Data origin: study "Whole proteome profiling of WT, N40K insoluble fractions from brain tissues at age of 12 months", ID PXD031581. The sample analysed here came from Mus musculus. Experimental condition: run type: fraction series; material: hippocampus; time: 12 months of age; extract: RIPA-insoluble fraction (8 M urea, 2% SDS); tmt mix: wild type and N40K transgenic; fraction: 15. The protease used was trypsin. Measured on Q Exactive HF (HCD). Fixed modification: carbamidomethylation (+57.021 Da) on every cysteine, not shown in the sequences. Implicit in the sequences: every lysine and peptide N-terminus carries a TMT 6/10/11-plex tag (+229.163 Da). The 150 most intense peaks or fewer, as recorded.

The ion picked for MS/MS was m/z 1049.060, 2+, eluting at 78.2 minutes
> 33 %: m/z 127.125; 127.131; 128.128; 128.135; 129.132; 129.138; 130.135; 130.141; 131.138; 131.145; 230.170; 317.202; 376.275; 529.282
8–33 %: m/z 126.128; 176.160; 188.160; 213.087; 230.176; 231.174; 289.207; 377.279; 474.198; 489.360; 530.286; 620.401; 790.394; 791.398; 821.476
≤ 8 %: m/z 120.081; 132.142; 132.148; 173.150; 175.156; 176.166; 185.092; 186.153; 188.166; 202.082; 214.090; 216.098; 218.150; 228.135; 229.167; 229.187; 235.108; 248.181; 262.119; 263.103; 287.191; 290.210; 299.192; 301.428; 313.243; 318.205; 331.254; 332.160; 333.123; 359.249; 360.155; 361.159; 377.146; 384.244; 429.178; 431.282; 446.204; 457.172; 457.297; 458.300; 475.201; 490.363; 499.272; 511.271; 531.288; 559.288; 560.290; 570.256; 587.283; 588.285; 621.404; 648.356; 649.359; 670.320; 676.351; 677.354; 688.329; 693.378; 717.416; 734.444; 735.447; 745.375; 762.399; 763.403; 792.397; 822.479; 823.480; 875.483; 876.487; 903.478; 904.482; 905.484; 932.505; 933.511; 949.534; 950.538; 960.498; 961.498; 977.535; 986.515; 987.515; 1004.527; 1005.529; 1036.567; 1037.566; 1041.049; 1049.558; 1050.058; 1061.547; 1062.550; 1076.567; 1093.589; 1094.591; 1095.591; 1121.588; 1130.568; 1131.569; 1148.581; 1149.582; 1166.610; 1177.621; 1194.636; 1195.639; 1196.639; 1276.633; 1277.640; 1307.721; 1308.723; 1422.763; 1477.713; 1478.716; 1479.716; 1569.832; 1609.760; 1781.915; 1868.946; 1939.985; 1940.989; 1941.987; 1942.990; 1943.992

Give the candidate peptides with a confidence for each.
  SPDFNLTGSQSNMLK, probability 99%

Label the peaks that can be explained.
120.081	immonium F
126.128	tag reporter
127.125	tag reporter
127.131	tag reporter
128.128	tag reporter
128.135	tag reporter
129.132	tag reporter
129.138	tag reporter
130.135	tag reporter
130.141	tag reporter
131.138	tag reporter
131.145	tag reporter
132.142	tag reporter+i
132.148	tag reporter+i
185.092	int. PD-CO
202.082	int. SN
213.087	int. PD
214.090	int. PD+i
216.098	int. SQ
228.135	int. NL
230.170	cleaved tag
231.174	cleaved tag+i
235.108	int. DF-CO
262.119	int. FN
263.103	int. DF
289.207	a1
290.210	a1+i
317.202	b1
318.205	b1+i
333.123	int. SNM
359.249	y1-NH3
360.155	int. PDF
361.159	int. PDF+i
376.275	y1
377.146	int. DFN
377.279	y1+i
446.204	int. SNML
474.198	int. PDFN
475.201	int. PDFN+i
489.360	y2
490.363	y2+i
511.271	b3-H2O
529.282	b3
530.286	b3+i
531.288	b3+2i
587.283	int. PDFNL
588.285	int. PDFNL+i
620.401	y3
621.404	y3+i
648.356	a4
649.359	a4+i
676.351	b4
677.354	b4+i
688.329	int. PDFNLT
717.416	y4-NH3
734.444	y4
735.447	y4+i
762.399	a5
763.403	a5+i
790.394	b5
791.398	b5+i
792.397	b5+2i
821.476	y5
822.479	y5+i
823.480	y5+2i
875.483	a6
876.487	a6+i
903.478	b6
904.482	b6+i
905.484	b6+2i
932.505	y6-NH3
933.511	y6-NH3+i
949.534	y6
950.538	y6+i
986.515	b7-H2O
987.515	b7-H2O+i
1004.527	b7
1005.529	b7+i
1036.567	y7
1037.566	y7+i
1061.547	b8
1062.550	b8+i
1076.567	y8-NH3
1093.589	y8
1094.591	y8+i
1095.591	y8+2i
1130.568	b9-H2O
1131.569	b9-H2O+i
1148.581	b9
1149.582	b9+i
1194.636	y9
1195.639	y9+i
1196.639	y9+2i
1276.633	b10
1277.640	b10+i
1307.721	y10
1308.723	y10+i
1477.713	b12